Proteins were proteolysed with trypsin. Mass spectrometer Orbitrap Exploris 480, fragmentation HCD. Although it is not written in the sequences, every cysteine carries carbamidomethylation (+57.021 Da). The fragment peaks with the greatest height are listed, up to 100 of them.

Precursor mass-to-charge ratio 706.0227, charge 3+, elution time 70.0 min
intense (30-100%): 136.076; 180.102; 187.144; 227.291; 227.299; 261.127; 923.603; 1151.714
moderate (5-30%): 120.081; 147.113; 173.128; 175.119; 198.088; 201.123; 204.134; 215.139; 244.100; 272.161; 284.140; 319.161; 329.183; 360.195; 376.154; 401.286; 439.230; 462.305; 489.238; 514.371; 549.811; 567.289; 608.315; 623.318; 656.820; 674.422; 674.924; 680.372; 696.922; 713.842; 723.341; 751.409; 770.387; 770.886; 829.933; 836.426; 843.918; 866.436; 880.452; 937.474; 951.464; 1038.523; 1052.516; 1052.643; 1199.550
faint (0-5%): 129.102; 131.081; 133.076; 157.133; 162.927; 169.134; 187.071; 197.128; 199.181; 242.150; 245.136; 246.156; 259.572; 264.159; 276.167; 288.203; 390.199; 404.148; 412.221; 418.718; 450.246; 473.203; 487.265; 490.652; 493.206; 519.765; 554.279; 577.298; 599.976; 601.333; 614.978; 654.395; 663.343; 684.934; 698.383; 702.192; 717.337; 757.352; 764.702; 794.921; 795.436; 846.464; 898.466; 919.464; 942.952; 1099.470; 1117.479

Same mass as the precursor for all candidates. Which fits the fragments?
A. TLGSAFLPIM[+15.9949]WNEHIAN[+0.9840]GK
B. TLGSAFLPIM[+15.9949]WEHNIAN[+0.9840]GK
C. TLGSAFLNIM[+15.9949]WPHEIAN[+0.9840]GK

Option C. b and y ions with a match: 11 for A, 11 for B and 15 for C.

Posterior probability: 0.99
Identified fragments: a2 at 187.14, immonium F at 120.08, b2 at 215.14, y8 at 866.44, y17(2+) at 951.46, y2 at 204.13, int(LGSA) at 329.18, y1 at 147.11, y9 at 1052.52, y12(2+) at 713.84, b3 at 272.16, y13(2+) 13C at 770.89, y14(2+) at 843.92, y10 at 1199.55, y3 at 319.16, y13(2+) at 770.39, y11(2+) at 656.82, y17-CH4SO(2+) at 919.46, b2-H2O at 197.13, y4 at 390.20, b6 at 577.30, y1-H2O at 129.10, y17-NH3(2+) at 942.95, b5-H2O at 412.22